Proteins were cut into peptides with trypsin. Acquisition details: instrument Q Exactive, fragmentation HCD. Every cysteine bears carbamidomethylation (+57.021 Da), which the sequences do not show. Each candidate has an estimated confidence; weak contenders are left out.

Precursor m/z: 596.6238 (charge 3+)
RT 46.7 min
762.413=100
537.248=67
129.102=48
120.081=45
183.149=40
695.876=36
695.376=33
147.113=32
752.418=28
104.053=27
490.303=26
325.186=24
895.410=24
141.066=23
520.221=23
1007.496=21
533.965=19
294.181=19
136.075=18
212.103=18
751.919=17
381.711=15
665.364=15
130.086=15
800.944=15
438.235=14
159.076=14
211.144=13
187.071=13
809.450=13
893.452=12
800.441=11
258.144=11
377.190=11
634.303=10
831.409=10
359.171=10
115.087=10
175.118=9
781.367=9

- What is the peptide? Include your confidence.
  KFM[+15.9949]NPFNMPNLYQK
Confidence: 99%

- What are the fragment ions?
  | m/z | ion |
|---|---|
| 147.113 | y1 |
| 438.235 | y3 |
| 665.364 | y5 |
| 762.413 | y6 |
| 381.711 | y6++ |
| 893.452 | y7 |
| 1007.496 | y8 |
| 212.103 | b3++ |
| 537.248 | b4 |
| 634.303 | b5 |
| 781.367 | b6 |
| 895.410 | b7 |
| 129.102 | y1-H2O |
| 130.086 | y1-NH3 |
| 258.144 | y2-NH3 |
| 520.221 | b4-NH3 |
| 831.409 | b7-CH4SO |
| 325.186 | int. PNL |
| 359.171 | int. NPF |
| 104.053 | imm. M |
| 120.081 | imm. F |
| 136.075 | imm. Y |

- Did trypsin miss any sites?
  It contains 1, located after K1.

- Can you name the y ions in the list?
  y1, y3, y5, y6, y7 and y8.

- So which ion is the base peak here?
  The ion observed at m/z 762.413 is y6. It represents the last 6 residues (PNLYQK), charge 1+.